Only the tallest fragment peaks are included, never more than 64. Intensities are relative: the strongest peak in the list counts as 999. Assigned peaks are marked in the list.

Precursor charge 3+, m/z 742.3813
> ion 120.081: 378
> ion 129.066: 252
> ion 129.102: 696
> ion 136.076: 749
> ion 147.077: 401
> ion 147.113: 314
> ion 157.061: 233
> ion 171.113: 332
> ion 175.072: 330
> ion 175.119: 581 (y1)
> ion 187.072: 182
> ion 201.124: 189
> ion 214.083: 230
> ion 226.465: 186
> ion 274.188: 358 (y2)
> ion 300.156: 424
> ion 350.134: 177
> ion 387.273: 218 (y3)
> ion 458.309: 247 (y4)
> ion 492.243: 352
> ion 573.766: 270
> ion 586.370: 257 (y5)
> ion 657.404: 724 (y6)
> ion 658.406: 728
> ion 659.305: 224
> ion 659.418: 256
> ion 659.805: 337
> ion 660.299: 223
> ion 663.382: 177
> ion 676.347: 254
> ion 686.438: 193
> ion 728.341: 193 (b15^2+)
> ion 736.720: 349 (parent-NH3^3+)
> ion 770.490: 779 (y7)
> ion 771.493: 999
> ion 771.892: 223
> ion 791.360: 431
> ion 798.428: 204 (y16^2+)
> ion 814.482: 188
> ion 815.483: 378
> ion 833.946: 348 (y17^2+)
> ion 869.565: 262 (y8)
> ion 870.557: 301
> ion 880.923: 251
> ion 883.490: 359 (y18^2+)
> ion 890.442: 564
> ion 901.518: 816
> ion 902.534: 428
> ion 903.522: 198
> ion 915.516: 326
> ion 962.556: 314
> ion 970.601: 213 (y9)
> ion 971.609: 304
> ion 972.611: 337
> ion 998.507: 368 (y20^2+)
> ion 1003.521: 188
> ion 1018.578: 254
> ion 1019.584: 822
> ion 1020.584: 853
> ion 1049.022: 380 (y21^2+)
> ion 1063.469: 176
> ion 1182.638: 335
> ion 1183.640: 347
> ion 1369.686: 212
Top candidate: KTDDVAGDGTTTATVLAQALVR and a sodium ion in place of a proton (+21.982 Da), position not fixed by the fragments (prob. 90%)
Neutral mass: 2224.122 Da

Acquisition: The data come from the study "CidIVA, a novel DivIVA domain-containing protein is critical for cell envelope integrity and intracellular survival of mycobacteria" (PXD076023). Conditions of this sample: organism: Mycobacterium smegmatis; material: cell lysate immunoprecipitate; treatment: anti-FLAG pull-down; time: 12 h growth. The peptides result from digestion with trypsin. MS instrument: orbitrap | fragmentation: HCD.